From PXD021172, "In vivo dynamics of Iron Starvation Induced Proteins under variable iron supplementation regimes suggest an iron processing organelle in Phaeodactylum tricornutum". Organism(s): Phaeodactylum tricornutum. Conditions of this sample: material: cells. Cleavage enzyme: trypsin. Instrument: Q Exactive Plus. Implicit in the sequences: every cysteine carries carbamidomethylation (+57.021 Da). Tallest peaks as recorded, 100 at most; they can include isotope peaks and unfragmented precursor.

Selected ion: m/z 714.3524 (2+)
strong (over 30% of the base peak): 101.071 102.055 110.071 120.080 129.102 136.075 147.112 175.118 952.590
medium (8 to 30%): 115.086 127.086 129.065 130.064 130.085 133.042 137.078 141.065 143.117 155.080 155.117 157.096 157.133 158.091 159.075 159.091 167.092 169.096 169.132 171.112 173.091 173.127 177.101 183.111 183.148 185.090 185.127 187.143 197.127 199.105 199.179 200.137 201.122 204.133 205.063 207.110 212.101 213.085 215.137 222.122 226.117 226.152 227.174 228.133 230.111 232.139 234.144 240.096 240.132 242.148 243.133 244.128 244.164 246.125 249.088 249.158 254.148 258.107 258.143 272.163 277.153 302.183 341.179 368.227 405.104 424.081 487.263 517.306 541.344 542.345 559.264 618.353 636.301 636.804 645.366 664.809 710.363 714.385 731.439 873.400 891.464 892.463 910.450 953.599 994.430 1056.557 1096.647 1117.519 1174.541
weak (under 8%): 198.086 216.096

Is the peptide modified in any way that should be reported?
No modifications to list.

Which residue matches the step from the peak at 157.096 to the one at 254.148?
Delta = 97.052; match: proline (P) (residue mass 97.053).

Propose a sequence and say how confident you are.
1. VGPGPFQEEPWGK [99%]

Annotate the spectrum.
147.112 y1, 204.133 y2, 487.263 y4, 873.400 y7, 1117.519 y9, 559.264 y9^2+, 1174.541 y10, 636.301 y11^2+, 664.809 y12^2+, 157.096 b2, 254.148 b3, 130.085 y1-NH3, 129.102 a2, 226.152 a3, 212.101 int GPG, 101.071 imm Q, 102.055 imm E, 120.080 imm F, 159.091 imm W, 636.804 y11^2+ M+1

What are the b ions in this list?
b2 and b3.

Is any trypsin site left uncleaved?
No missed sites.